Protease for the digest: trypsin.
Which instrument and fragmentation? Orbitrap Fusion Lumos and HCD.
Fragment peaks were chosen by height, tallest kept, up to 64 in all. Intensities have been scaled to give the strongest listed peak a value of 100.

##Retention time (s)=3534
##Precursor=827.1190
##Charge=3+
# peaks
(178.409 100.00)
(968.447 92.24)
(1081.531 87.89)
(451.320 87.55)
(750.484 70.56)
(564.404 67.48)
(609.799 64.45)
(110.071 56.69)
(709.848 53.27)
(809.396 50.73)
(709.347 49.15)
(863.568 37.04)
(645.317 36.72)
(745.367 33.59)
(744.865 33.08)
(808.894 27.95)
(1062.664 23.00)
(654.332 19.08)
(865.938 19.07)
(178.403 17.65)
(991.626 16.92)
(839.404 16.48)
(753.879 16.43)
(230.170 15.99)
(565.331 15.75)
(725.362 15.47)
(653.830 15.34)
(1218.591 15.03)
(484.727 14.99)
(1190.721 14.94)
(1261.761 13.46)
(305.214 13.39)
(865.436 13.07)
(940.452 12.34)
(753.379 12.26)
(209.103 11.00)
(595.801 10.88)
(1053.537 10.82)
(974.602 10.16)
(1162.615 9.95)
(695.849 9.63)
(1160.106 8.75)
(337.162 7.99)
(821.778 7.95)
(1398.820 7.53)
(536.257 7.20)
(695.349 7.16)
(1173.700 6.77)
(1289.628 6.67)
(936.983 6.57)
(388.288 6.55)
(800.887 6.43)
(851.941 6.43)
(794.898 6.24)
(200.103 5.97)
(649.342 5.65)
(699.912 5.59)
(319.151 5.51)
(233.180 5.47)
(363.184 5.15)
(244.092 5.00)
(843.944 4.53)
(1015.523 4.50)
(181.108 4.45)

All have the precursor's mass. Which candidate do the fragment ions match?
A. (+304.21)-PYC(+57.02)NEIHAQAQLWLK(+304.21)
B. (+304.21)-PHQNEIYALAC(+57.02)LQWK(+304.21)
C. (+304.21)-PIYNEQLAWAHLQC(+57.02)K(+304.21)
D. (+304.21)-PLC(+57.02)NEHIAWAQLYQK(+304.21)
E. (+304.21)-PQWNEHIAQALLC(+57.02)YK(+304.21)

Option A.

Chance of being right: 0.99
Marked peaks: imm(H) at 110.071, internal-HA-CO at 181.108, internal-AQ at 200.103, internal-HA at 209.103, internal-NE at 244.092, intact tag at 305.214, internal-HAQ at 337.162, y1 at 451.320, y2 at 564.404, b2 at 565.331, b7(2+) at 609.799, b8(2+) at 645.317, y9(2+) at 699.912, b9(2+) at 709.347, b9(2+) isotope at 709.848, b3 at 725.362, b10(2+) at 744.865, b10(2+) isotope at 745.367, y3 at 750.484, b11(2+) at 808.894, b11(2+) isotope at 809.396, b4 at 839.404, y4 at 863.568, b12(2+) at 865.436, b12(2+) isotope at 865.938, a5 at 940.452, b5 at 968.447, y5-NH3 at 974.602, y5 at 991.626, a6 at 1053.537, y6 at 1062.664, b6 at 1081.531, y7-NH3 at 1173.700, y7 at 1190.721, b7 at 1218.591, y8 at 1261.761, b8 at 1289.628, y9 at 1398.820